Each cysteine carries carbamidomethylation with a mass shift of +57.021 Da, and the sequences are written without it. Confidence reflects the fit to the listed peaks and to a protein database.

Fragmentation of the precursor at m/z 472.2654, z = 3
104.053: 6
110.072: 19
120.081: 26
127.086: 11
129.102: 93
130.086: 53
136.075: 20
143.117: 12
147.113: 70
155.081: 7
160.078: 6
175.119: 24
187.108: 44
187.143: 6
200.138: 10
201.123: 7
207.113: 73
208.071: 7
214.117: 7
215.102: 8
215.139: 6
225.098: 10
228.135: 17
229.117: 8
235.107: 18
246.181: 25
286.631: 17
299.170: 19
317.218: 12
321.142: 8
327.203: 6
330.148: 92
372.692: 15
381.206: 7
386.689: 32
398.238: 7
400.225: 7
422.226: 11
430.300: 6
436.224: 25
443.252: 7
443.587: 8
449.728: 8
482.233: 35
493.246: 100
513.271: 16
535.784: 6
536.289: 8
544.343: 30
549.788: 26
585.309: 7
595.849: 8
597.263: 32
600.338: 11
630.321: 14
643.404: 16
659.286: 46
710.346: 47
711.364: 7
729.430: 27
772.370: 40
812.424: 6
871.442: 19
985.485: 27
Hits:
  SHRYDLVNLAVK: confident
Mods: none
Monoisotopic mass: 1413.7728 Da
Matched intensity: 61%
Bonds covered: 9 of 11
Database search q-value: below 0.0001
Ion assignments:
ion	m/z
imm H	110.072
y1-H2O	129.102
y1-NH3	130.086
imm Y	136.075
y1	147.113
int NL-CO	200.138
int DL-CO	201.123
int VN	214.117
b2	225.098
int NL	228.135
int DL	229.117
y2	246.181
int NLA	299.170
y3	317.218
b5-H2O++	321.142
int LVN	327.203
b5++	330.148
b6++	386.689
int VNLA	398.238
y4	430.300
b7++	436.224
y11+++	443.252
y11+++ 13C	443.587
b8++	493.246
y5	544.343
b9++	549.788
b10++	585.309
y10++	595.849
b5	659.286
b6	772.370
b7	871.442
b8	985.485

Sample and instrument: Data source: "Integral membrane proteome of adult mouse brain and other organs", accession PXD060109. The origin of the sample is Mus musculus. Sample details: genotype: wild type; material: spleen; extract: integral membrane fraction (carbonate-extracted); time: adult. Proteins were proteolysed with trypsin.